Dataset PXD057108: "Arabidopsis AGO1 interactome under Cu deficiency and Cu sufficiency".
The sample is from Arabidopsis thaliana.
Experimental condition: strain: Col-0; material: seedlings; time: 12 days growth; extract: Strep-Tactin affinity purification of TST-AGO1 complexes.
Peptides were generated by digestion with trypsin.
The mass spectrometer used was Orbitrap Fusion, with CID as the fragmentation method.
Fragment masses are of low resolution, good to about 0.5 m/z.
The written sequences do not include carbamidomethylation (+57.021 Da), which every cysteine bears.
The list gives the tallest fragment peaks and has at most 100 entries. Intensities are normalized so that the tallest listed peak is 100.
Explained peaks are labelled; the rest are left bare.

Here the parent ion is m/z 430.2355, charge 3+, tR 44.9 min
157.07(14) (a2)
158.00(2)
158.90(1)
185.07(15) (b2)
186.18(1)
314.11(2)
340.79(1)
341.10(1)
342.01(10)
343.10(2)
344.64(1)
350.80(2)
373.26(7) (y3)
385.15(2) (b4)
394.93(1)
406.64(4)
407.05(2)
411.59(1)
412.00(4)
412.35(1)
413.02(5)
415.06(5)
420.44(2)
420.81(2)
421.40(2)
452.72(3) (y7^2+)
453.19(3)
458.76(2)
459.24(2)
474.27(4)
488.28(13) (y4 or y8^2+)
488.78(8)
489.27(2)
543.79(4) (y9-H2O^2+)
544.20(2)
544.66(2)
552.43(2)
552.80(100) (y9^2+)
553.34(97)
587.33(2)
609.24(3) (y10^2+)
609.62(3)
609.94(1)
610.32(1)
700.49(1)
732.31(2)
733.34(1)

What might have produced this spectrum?
ALEAFRLDPEK
Assignment confidence: 0.99
Lower-ranked matches: -

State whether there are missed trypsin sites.
n = 1; after R6.

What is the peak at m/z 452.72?
m/z 452.72: y7^2+, the last 7 residues (FRLDPEK), charge 2+.